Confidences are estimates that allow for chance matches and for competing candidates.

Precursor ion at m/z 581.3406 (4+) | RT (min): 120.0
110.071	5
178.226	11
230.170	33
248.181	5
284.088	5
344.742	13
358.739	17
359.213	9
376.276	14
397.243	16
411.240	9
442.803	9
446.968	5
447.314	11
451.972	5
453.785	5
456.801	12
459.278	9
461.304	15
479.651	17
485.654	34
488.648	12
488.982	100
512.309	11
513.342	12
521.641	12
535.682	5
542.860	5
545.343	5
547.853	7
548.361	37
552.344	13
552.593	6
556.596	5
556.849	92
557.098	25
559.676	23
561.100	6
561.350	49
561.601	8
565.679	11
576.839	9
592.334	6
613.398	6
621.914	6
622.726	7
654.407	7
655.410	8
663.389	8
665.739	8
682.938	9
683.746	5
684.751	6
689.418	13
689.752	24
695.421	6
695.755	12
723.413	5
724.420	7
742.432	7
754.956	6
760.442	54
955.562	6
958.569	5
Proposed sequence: [TMT6plex]-EK[TMT6plex]PVLSIRT[Phospho]PDTAK[TMT6plex] (more likely than not, 65%) / [TMT6plex]-EK[TMT6plex]PVLS[Phospho]IRTPDTAK[TMT6plex] (less likely, 35%)
The doubt is over which residue is modified.
From protein: Chromatin assembly factor 1 subunit B (Chaf1b, Q9D0N7)
Residues: 393-406
Ion assignments, taking the likeliest candidate: [(376.276, "y1"), (447.314, "y2"), (548.361, "y3"), (663.389, "y4"), (760.442, "y5"), (359.213, "b1"), (358.739, "b2 2+"), (456.801, "b4 2+"), (513.342, "b5 2+"), (613.398, "b7 2+"), (461.304, "b8 3+"), (521.641, "b9 3+"), (592.334, "b11 3+"), (742.432, "y5-H2O"), (754.956, "y12-H3PO4 2+"), (547.853, "b6-H2O 2+"), (682.938, "b8-NH3 2+"), (576.839, "prec-H2O 4+"), (397.243, "internal PVLS"), (230.170, "intact tag")]

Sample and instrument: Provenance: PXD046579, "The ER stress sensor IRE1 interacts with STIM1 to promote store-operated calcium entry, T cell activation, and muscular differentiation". The sample comes from Mus musculus. Sample conditions: strain: mouse embryonic fibroblasts; material: cells; medium: 25 mM glucose medium; extract: Fe-NTA phosphopeptide enrichment; mixed genotypes: IRE1 knockout and IRE1 knockout with IRE1-HA re-expression. Digested with trypsin. Spectra were acquired by HCD fragmentation; the instrument was Orbitrap Fusion Lumos.